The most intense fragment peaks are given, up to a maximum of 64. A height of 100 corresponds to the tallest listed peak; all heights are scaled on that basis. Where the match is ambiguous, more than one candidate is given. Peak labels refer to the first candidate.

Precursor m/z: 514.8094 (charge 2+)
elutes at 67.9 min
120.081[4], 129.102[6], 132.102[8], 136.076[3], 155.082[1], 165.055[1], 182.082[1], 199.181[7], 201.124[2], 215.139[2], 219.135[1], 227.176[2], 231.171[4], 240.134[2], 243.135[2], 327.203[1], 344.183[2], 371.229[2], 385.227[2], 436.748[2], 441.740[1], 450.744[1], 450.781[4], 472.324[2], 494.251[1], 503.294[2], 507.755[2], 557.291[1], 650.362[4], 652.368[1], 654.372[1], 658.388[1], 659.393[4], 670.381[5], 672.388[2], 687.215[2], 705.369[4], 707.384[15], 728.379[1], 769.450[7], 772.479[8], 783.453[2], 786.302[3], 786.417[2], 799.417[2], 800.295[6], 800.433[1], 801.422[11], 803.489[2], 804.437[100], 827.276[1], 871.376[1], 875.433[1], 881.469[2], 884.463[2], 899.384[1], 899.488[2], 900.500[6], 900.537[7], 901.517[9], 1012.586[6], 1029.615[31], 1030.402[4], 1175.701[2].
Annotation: y1+ (132.102); y4+ (472.324); y6+ (658.388); b3+ (371.229); b5+ (557.291); b6+ (670.381); b2-H2O+ (240.134); b6-H2O+ (652.368)
Shortlist:
1. KELADLARL - probable
Elemental formula: C45H81N13O14 | Cleavages seen: 4 of 8 | Stretches of unproven order: K1-L3, A4-D5, A7-R8

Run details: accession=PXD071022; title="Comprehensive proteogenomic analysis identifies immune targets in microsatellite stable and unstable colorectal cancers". Source organism: Homo sapiens. Sample details: material: primary tumor tissue (large intestine); clinical group: colorectal adenocarcinoma; extract: HLA class I peptides (W6/32 immunoprecipitation). Digestion: none; peptides measured without protease treatment. The instrument used was Orbitrap Ascend.